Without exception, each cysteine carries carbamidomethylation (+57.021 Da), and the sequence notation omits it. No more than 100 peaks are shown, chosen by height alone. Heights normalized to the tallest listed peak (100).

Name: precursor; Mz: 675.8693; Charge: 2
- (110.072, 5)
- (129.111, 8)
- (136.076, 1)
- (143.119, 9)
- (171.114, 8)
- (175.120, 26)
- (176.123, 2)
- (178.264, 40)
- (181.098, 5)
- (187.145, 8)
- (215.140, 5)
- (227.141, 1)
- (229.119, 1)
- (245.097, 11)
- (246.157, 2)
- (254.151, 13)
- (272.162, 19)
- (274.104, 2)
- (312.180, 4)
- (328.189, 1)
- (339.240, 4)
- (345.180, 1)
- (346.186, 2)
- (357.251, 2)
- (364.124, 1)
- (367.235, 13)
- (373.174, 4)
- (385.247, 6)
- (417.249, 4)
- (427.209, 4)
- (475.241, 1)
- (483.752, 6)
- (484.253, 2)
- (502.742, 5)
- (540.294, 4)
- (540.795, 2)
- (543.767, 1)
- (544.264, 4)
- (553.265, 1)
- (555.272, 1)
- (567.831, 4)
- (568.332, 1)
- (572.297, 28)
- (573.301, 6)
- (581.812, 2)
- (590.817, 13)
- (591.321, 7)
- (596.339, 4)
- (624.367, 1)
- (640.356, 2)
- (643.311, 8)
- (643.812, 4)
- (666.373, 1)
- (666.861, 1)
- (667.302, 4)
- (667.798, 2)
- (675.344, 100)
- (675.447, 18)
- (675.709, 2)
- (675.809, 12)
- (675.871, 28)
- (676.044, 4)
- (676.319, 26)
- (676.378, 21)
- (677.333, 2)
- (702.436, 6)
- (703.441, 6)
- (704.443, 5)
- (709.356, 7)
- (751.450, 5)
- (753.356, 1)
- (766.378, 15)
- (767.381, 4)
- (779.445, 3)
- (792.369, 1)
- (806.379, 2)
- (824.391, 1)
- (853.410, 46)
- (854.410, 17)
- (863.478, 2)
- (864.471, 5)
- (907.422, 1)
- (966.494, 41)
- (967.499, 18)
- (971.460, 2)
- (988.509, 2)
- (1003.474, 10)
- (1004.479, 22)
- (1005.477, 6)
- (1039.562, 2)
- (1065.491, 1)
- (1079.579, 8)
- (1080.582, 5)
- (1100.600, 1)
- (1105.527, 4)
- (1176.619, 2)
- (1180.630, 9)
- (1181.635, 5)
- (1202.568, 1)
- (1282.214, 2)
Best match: AVTILSGHPYHR
Reliability: 0.99
Elemental formula: C61H95N19O16 | Monoisotopic mass: 1349.7204 Da | Precursor mass error: +2.7 ppm | Explained intensity: 54% | Observed mass: 1349.724 Da
Fragment assignments:
110.07 imm H
136.08 imm Y
143.12 a2
171.11 b2
175.12 y1
176.12 y1 M+1
187.15 TI-CO internal
215.14 TI internal
254.15 b3-H2O
272.16 b3
312.18 y2
357.25 a4
367.24 b4-H2O
385.25 b4
427.21 y7++
475.24 y3
483.75 y8++
484.25 y8++ M+1
540.29 y9++
540.80 y9++ M+1
555.27 y4-NH3
572.30 y4
573.30 y4 M+1
581.81 y10-H2O++
590.82 y10++
591.32 y10++ M+1
640.36 y11++
666.86 prec-H2O++
675.87 prec++
676.38 prec++ M+1
709.36 y5
751.45 a8
766.38 y6
767.38 y6 M+1
779.45 b8
853.41 y7
854.41 y7 M+1
966.49 y8
967.50 y8 M+1
1039.56 b10
1079.58 y9
1080.58 y9 M+1
1176.62 b11
1180.63 y10
1181.64 y10 M+1

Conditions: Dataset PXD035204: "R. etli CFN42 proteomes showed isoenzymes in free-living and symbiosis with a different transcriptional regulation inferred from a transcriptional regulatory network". Sample source (organism): Rhizobium etli CFN 42. Sample details: strain: CFN42; material: bacteroids from root nodules; setting: symbiosis with Phaseolus vulgaris; time: 18 days post-inoculation. Digested with trypsin. Instrument: LTQ (fragmentation by HCD).